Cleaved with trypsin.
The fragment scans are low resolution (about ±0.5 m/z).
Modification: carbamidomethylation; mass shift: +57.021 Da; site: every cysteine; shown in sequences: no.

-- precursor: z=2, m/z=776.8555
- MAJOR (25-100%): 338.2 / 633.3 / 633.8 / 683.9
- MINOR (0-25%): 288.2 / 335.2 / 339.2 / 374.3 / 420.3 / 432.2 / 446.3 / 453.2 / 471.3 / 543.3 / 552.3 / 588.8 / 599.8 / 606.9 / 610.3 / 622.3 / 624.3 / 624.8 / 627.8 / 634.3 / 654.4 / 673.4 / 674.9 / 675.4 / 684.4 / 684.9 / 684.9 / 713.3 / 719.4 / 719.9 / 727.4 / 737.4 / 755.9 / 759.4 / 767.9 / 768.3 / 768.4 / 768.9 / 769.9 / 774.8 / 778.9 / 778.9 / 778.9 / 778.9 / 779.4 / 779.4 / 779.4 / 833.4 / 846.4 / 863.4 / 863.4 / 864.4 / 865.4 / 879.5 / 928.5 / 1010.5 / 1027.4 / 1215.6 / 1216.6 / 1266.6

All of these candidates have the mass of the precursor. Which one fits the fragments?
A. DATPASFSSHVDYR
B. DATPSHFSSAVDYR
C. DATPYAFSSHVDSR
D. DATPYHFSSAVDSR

A
Looking at matched b and y ions, we get 13 for A, 9 for B, 5 for C and 7 for D.

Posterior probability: 99%
Peak annotations:
b3 288.2
y2 338.2
y7^2 432.2
y3 453.2
b6 543.3
y4 552.3
y11^2 633.3
y12^2 683.9
y13^2 719.4
prec-H2O^2 767.9
y7 863.4
b9 864.4
b9 13C 865.4
y8 1010.5
b12 1215.6